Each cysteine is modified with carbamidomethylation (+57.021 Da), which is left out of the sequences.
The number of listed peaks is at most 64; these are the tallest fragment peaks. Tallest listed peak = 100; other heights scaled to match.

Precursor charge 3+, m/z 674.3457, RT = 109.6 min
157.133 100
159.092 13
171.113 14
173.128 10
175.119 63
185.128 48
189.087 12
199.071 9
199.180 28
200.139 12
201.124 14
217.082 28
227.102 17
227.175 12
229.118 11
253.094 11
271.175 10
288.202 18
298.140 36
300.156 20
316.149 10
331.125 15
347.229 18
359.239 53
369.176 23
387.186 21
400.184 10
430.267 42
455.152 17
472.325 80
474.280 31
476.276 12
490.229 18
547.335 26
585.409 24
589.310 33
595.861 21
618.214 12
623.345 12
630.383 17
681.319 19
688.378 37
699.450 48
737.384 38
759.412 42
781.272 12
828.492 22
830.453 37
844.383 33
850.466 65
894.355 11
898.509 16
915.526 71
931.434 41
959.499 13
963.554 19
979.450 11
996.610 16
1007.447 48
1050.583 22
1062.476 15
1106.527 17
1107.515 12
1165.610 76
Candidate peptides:
1) LLSDHDYYVSENLLALR 99%
Mods: none; Calculated mass: 2020.0266 Da; Error: -5.6 ppm; Share of listed intensity explained: 36%; Cleavages seen: 12 of 16; Order not shown by the fragments: S3-D6
Fragment matches: y1 (175.119), y2 (288.202), y3 (359.239), y4 (472.325), y5 (585.409), y6 (699.450), y7 (828.492), y8 (915.526), b2 (227.175), b6 (681.319), b7 (844.383), b8 (1007.447), y2-NH3 (271.175), a2 (199.180), a8 (979.450), LSD-H2O internal (298.140), LSD internal (316.149), SEN internal (331.125), SDHD internal (455.152)
Likely interfering peptide: KALTETDGDMEAAVDWLR, charge 3, m/z 674.33; its peaks: b2 (200.139), y3 (474.280), y4 (589.310), y5 (688.378), y6 (759.412), y7 (830.453), b9 (931.434), y8 (959.499), b10 (1062.476)

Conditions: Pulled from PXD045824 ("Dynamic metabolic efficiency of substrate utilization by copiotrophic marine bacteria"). The study covers Alteromonas macleodii and Ruegeria pomeroyi DSS-3. Sample conditions: strain: DSS-3; material: cells; medium: acetate. The protease used was trypsin. Spectra were acquired on Orbitrap Fusion.